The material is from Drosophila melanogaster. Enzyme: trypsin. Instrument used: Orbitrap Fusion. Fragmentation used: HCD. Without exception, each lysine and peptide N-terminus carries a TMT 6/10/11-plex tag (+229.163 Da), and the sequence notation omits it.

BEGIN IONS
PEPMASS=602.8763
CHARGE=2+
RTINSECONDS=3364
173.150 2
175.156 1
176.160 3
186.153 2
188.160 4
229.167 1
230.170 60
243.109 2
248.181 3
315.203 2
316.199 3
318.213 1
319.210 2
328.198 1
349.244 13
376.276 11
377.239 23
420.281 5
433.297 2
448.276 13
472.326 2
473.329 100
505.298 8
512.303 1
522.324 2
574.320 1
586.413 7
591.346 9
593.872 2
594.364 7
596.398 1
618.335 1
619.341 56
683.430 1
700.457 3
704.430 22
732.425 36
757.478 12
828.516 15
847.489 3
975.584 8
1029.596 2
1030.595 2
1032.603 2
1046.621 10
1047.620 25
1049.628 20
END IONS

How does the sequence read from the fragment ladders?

In neutral form, the 2+ precursor at m/z 602.8763 has a mass of 1203.738 Da.

Start at 19.018 (water plus a proton) and follow the y series from the C-terminus:
y1 376.276: +357.258 = K(+229.16)
y2 473.329: +97.053 = P
y3 586.413: +113.084 = L/I
y4 700.457: +114.044 = N
y5 757.478: +57.021 = G
y6 828.516: +71.038 = A
MH+ - last y ion: 376.23 = F with the terminal +229.16

With a proton (1.007) as the starting point, the b ladder from the N-terminus reads:
b1 377.239: +376.232 = F with the terminal +229.16
b2 448.276: +71.037 = A
b3 505.298: +57.022 = G
b4 619.341: +114.043 = N
b5 732.425: +113.084 = L/I
End of the b ladder to MH+ - H2O: 454.31 = a gap, perhaps K(+229.16) + P

Peptide match FAGNIPK; calc. mass 1203.738 Da. Caveat: nothing in these steps tells L from I.

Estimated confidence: 99%
Peak identities: 230.170 (cleaved tag) | 243.109 (internal-AGN) | 349.244 (a1) | 376.276 (y1) | 377.239 (b1) | 420.281 (a2) | 448.276 (b2) | 473.329 (y2) | 505.298 (b3) | 586.413 (y3) | 591.346 (a4) | 593.872 (parent-H2O++) | 594.364 (parent-NH3++) | 619.341 (b4) | 683.430 (y4-NH3) | 700.457 (y4) | 704.430 (a5) | 732.425 (b5) | 757.478 (y5) | 828.516 (y6)